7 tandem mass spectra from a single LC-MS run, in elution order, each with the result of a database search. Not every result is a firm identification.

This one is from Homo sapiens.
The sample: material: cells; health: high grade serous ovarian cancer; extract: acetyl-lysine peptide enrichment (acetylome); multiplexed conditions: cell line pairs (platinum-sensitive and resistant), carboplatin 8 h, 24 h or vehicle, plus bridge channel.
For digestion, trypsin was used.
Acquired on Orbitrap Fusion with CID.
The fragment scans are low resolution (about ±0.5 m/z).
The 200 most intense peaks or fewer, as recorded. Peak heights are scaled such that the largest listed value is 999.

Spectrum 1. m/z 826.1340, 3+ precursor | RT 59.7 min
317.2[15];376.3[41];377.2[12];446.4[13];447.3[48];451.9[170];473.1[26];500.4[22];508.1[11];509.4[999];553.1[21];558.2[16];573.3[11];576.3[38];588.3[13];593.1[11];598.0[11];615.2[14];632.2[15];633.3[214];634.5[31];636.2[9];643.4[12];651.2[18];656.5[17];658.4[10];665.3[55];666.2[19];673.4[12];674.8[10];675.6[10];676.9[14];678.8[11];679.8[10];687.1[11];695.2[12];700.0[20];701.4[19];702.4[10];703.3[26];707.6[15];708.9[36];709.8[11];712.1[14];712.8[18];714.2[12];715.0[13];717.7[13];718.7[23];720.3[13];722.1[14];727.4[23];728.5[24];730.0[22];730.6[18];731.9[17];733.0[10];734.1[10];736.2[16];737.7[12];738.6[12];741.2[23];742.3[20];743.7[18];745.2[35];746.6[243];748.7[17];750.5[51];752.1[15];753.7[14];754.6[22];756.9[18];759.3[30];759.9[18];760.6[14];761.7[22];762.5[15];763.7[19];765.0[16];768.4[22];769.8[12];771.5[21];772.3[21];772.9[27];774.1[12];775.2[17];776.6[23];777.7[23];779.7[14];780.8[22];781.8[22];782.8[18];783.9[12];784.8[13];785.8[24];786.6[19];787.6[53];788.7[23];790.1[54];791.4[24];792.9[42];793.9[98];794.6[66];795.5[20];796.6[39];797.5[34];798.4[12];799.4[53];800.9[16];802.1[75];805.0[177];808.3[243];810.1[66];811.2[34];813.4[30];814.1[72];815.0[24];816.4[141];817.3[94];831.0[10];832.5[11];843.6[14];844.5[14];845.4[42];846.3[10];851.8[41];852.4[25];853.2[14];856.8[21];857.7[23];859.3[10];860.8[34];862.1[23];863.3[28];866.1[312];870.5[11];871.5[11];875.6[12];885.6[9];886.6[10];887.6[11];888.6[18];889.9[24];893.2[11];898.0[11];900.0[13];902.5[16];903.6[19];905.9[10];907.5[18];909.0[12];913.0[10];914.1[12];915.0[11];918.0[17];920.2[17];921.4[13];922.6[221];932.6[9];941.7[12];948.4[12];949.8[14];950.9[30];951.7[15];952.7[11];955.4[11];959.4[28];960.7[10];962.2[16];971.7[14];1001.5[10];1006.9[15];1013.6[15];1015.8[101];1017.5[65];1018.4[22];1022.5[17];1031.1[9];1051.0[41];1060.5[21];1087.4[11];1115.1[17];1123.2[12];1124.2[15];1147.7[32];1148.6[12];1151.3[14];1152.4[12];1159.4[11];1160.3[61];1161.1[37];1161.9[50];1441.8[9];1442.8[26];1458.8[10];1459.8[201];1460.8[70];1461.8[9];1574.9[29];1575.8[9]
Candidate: (+229.16)-SLK(+229.16)DDPSQSTNVLGEAK(+229.16), 99%
Elemental formula: C98[13C]12H185N24[15N]3O36; Taxon: Staphylococcus aureus; Measured neutral mass: 2475.380 Da; Order taken from the database: S1-K3, P6-Q8, T10-N11
Fragment matches:
376.3	y1
447.3	y2
576.3	y3
633.3	y4
746.6	y5
1060.5	y8
1147.7	y9
1459.8	y12
1574.9	y13
787.6	b3
451.9	b4^2
1017.5	b5
509.4	b5^2
708.9	b9^2
816.4	b11^2
866.1	b12^2
922.6	b13^2
1015.8	b15^2
728.5	y5-H2O
808.3	b11-NH3^2
377.2	y1 isotope
634.5	y4 isotope
788.7	b3 isotope
1018.4	b5 isotope
1148.6	y9 isotope
1460.8	y12 isotope
1575.8	y13 isotope

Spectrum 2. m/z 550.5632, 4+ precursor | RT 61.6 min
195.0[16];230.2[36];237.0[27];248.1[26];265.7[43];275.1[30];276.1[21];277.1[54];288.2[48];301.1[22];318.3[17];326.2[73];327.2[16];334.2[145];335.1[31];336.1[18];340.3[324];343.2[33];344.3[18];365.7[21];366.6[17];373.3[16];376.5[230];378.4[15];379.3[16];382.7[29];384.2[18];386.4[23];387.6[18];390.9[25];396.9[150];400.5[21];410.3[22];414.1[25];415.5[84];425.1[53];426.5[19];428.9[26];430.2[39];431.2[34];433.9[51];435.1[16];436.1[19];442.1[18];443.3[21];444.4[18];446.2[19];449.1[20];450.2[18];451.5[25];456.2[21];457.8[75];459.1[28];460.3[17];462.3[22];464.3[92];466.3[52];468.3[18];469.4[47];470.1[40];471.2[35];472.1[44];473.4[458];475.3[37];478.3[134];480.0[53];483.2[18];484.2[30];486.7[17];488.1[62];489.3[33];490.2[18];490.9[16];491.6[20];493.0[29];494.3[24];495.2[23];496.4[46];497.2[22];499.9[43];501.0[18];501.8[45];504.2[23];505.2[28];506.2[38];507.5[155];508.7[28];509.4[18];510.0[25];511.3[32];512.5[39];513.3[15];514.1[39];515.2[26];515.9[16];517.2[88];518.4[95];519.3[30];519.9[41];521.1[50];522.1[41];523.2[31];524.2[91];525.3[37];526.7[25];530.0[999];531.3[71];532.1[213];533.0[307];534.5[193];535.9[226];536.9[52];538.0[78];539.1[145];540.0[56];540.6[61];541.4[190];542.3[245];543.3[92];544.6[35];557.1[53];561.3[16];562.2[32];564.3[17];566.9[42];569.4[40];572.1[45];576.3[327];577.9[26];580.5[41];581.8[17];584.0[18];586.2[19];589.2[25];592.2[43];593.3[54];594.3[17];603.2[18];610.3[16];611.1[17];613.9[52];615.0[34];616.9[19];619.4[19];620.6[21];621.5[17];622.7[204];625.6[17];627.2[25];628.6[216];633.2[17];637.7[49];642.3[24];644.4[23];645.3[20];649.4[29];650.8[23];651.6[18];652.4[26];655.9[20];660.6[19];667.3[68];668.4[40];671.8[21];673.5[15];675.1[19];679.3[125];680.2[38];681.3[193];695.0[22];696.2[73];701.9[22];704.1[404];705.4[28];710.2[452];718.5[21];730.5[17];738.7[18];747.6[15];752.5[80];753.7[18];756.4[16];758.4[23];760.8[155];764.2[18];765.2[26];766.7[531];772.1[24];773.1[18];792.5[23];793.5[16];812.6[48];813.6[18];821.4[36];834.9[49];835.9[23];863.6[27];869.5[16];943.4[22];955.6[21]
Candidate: (+229.16)-QLAHIYHYYIHGPK(+229.16) picked at isotope +1, 99%
Elemental formula: C100[13C]8H158N24[15N]2O23; Taxon: Homo sapiens; Measured neutral mass: 2198.224 Da (M+1 peak); Order taken from the database: Q1-A3, H7-Y8, P13-K14
Fragment matches:
473.4	y2
530.0	y3
334.2	y4^2
622.7	y8^2
415.5	y8^3
704.1	y9^2
760.8	y10^2
507.5	y10^3
542.3	b3
679.3	b4
340.3	b4^2
792.5	b5
396.9	b5^2
955.6	b6
478.3	b6^2
628.6	b8^2
710.2	b9^2
766.7	b10^2
576.3	b12^3
524.2	b3-H2O
543.3	b3 isotope
680.2	b4 isotope

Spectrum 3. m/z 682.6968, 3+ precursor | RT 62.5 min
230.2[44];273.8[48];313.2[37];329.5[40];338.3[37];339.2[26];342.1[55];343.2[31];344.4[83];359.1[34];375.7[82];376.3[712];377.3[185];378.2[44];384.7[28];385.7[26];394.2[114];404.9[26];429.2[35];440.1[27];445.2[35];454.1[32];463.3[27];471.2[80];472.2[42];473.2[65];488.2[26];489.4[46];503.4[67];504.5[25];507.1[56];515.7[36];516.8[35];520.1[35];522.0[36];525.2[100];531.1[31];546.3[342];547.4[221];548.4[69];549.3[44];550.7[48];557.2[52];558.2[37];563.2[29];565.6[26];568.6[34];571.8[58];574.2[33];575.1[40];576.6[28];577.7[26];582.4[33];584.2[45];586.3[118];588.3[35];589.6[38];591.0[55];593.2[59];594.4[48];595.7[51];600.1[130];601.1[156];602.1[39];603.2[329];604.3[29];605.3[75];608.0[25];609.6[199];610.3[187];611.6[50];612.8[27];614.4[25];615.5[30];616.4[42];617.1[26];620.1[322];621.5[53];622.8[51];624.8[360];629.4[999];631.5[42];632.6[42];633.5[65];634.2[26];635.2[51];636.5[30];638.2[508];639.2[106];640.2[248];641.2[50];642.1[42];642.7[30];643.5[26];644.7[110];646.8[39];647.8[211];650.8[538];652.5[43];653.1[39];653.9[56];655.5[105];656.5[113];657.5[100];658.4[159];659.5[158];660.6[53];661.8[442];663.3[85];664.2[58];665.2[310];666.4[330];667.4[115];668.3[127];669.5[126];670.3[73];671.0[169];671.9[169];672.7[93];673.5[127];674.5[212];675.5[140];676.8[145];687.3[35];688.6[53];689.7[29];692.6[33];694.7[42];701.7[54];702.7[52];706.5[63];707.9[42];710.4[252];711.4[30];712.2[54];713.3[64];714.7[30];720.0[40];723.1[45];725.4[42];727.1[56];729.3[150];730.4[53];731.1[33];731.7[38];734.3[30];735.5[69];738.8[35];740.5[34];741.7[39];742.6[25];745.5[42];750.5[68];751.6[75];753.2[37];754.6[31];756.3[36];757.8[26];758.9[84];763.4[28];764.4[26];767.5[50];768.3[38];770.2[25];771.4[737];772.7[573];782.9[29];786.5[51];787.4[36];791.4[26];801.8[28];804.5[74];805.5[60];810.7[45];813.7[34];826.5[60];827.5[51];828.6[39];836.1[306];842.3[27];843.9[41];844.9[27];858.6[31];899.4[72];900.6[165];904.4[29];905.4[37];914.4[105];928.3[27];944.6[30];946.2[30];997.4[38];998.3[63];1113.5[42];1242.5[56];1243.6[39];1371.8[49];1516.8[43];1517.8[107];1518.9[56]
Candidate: (+229.16)-EGLELPEDEEEK(+42.01)K(+229.16) picked at isotope +1, 99%
Elemental formula: C83[13C]8H147N17[15N]2O33; Measured neutral mass: 2045.069 Da (M+1 peak); Order taken from the database: E1-L3, E4-L5, P6-E7, D8-E9
Fragment matches:
376.3	y1
546.3	y2
804.5	y4
525.2	y6^2
638.2	y8^2
1516.8	y10
758.9	y10^2
771.4	b5
658.4	b4 or y3-NH3
377.3	y1 isotope

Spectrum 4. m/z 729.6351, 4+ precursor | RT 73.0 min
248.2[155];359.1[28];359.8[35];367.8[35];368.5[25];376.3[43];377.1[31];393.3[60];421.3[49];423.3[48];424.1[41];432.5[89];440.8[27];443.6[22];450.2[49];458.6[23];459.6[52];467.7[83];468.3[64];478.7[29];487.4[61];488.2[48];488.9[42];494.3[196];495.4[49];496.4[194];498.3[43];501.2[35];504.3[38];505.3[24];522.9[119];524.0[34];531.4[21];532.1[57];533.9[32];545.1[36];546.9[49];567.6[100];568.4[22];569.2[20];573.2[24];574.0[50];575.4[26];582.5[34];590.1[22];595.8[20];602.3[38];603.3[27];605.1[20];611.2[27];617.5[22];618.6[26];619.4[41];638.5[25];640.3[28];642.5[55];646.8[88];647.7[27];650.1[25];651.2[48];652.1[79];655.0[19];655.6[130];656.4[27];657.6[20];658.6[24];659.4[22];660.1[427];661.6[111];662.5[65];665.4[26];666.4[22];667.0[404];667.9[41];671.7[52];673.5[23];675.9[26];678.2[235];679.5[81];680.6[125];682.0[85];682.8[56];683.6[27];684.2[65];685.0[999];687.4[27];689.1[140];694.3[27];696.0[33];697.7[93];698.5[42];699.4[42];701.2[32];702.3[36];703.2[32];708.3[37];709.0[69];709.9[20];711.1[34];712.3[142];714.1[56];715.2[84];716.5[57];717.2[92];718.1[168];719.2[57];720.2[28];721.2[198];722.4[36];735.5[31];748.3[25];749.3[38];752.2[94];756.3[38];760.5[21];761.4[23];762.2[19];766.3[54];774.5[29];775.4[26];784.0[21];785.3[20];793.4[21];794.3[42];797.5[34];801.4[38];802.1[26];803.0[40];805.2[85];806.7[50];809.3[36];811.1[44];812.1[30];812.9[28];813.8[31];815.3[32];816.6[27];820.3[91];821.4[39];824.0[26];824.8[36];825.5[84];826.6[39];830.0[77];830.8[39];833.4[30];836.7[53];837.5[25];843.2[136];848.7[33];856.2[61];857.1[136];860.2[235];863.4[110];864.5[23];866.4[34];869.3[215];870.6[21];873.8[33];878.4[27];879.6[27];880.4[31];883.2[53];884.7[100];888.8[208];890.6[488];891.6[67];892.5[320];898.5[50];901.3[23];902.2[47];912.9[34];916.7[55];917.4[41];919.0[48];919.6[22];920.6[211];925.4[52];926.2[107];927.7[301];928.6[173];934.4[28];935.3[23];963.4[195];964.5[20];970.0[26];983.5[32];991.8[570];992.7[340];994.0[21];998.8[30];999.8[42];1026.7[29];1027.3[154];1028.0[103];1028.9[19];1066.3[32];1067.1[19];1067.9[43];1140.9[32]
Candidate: not identified
Measured neutral mass: 2914.511 Da

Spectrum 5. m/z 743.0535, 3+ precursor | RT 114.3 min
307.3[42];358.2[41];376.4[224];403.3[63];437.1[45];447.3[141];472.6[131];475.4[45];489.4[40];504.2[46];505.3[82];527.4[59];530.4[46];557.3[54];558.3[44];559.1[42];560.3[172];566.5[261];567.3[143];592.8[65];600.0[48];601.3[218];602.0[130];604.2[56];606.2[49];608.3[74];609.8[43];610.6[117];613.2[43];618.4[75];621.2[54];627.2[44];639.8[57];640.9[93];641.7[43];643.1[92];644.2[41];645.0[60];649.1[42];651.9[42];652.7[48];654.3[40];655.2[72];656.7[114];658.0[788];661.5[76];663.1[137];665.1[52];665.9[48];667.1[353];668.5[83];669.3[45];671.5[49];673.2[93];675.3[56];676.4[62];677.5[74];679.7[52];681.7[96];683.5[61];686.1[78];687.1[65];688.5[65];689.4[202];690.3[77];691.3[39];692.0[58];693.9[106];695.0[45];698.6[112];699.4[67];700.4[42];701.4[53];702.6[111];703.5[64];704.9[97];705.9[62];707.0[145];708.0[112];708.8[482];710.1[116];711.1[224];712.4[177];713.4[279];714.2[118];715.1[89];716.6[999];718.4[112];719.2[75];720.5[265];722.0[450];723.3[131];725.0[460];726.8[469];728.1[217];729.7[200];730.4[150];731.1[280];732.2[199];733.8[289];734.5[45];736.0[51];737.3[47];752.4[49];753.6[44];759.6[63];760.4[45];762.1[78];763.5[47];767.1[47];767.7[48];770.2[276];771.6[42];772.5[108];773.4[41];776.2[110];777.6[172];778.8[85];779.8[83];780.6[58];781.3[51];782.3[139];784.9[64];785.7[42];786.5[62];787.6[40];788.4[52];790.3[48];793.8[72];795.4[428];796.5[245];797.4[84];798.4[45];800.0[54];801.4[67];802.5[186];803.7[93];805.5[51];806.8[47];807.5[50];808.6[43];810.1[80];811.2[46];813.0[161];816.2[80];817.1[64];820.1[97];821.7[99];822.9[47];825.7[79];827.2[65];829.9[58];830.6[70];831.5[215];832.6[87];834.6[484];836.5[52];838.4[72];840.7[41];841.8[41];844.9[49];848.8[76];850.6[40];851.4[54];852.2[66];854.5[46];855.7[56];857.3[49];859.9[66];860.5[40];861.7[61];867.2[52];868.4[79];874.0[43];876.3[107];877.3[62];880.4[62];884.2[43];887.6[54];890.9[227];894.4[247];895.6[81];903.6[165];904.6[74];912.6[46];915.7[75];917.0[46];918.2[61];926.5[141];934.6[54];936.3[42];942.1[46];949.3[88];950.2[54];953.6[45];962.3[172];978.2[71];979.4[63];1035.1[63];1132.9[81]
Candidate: (+229.16)-LSC(+57.02)GEWK(+42.01)SLVGATYVER picked at isotope +1, 60%
Measured neutral mass: 2226.139 Da (M+1 peak)
Fragment matches:
403.3	y3
795.4	y7
894.4	y8
610.6	b8^2
716.6	b10^2
658.0	b9-H2O^2
667.1	b9^2 or y5
962.3	b6 or b15^2
796.5	y7 isotope
895.6	y8 isotope

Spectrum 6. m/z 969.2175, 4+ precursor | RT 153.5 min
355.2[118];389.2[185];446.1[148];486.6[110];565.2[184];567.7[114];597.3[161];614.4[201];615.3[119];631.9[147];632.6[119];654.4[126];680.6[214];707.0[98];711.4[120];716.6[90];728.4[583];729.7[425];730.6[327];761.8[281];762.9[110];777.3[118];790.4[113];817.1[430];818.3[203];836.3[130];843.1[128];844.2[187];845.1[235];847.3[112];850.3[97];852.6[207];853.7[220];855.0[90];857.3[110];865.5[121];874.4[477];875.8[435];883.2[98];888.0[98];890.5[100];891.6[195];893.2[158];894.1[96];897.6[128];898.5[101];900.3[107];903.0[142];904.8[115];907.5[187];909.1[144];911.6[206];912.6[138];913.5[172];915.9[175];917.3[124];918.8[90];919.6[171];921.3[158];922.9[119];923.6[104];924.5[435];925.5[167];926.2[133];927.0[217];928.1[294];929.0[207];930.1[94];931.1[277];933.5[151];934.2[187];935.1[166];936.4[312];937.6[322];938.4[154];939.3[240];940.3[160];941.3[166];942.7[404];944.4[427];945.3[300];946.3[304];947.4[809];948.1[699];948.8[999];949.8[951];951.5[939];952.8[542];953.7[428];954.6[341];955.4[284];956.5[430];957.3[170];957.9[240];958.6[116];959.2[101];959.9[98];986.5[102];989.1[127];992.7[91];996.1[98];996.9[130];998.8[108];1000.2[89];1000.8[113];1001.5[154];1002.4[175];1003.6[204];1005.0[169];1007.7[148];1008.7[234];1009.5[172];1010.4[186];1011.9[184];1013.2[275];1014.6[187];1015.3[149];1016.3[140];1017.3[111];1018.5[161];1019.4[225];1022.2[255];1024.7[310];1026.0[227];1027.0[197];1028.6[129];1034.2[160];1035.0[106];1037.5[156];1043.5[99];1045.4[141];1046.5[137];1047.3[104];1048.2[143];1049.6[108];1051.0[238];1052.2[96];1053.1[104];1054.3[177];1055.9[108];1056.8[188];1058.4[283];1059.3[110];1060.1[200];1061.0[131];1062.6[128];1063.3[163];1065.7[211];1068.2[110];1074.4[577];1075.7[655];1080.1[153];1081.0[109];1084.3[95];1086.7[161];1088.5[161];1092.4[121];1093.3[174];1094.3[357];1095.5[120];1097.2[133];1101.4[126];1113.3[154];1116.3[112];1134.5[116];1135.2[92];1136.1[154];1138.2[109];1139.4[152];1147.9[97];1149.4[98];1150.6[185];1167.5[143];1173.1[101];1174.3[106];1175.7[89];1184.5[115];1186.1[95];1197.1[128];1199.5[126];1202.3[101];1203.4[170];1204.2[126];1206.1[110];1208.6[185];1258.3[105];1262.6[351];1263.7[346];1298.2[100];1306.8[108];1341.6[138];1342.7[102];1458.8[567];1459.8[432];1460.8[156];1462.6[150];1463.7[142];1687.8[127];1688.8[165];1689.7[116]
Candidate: (+229.16)-FGYGYGPYQPVPEQPLYPQPYQPQYQQYTF picked at isotope +1, 45%
Measured neutral mass: 3872.841 Da (M+1 peak)
Fragment matches:
1074.4	y8
1462.6	y11
1687.8	y13
597.3	b3
654.4	b4
874.4	b6
1134.5	b8
1262.6	b9
1458.8	b11
1206.1	b19^2
1263.7	b9 isotope
1459.8	b11 isotope
1463.7	y11 isotope
1688.8	y13 isotope

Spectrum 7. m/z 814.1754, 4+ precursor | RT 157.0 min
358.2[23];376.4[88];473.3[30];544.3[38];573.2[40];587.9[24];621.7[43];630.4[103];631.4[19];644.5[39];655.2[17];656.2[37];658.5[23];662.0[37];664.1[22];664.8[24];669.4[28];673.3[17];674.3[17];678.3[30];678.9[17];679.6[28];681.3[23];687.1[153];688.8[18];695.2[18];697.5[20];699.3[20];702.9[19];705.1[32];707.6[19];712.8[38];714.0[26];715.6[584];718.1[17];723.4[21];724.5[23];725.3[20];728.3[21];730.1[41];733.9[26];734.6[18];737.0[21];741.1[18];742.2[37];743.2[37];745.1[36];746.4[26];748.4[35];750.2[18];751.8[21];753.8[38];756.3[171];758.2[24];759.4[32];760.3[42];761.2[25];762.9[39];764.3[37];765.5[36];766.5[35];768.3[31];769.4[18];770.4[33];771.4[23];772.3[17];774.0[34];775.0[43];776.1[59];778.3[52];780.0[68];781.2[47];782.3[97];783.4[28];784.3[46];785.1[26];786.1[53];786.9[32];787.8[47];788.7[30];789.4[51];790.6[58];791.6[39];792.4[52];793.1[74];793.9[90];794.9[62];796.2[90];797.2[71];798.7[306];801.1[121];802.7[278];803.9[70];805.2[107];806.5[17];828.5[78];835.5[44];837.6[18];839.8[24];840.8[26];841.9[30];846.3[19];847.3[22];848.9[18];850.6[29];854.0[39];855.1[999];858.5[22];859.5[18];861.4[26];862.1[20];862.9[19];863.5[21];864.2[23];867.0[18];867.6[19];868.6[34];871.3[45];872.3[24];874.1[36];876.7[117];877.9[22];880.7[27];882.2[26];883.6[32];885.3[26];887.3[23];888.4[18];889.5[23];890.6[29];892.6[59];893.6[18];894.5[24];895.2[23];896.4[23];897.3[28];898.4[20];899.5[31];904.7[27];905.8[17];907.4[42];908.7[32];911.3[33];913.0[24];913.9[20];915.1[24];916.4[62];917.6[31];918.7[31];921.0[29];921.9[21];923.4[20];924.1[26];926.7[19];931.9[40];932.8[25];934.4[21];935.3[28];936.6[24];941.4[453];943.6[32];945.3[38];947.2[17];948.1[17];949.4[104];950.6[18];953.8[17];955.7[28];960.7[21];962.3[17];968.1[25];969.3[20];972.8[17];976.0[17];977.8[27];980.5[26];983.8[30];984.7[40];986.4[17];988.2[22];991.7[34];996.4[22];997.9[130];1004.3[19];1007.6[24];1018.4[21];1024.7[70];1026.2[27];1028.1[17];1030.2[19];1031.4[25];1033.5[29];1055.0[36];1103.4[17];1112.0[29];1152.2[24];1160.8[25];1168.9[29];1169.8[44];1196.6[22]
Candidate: (+229.16)-ELTTEIDNNIEQISSYK(+42.01)SEITELRR picked at isotope +1, 45% / (+229.16)-ELTTEIDNNIEQ(+0.98)ISSYK(+42.01)SEITELRR, 10%
The extra dalton could be deamidation or an isotope peak.
Measured neutral mass: 3252.672 Da (M+1 peak)
Fragment matches (best match):
756.3	y12^2
876.7	y14^2
941.4	y15^2
997.9	y16^2
630.4	b9^2
687.1	b10^2